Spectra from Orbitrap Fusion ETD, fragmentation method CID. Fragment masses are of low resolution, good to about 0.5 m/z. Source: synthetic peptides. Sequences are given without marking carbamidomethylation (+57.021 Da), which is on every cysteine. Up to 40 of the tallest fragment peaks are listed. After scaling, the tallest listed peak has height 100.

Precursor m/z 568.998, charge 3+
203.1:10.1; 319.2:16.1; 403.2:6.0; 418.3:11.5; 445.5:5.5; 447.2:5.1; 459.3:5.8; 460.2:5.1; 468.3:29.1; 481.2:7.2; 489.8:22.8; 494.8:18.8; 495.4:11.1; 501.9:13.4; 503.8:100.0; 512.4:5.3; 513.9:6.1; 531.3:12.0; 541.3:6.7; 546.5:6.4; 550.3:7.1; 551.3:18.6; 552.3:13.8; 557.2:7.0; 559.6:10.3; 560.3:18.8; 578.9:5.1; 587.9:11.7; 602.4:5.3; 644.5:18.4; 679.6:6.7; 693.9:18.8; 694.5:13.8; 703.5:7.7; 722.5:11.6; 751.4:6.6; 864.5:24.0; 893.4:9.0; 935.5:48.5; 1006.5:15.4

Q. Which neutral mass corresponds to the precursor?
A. The value is 1703.972 Da, the product of (m/z − 1.00728) and 3.

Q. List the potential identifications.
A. GNHSLGLPLITALVGSR, 99%

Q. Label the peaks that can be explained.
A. b14^2+ at 693.9, b13^2+ at 644.5, y3 at 319.2, b10^2+ at 501.9, y5 at 531.3, b12^2+ at 587.9, b15^2+ at 722.5, y4 at 418.3, y7 at 703.5, a5 at 481.2, y16^3+ at 550.3, b7 at 679.6, y10^2+ at 513.9, b9^2+ at 445.5, y6 at 602.4, b12-H2O^2+ at 578.9

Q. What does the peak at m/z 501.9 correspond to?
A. The peak at m/z 501.9 belongs to b10^2+, i.e. the first 10 residues (GNHSLGLPLI), charge 2+.

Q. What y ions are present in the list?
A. y3, y4, y5, y6, y7, y10 and y16.

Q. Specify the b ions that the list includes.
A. b7, b9, b10, b12, b13, b14 and b15.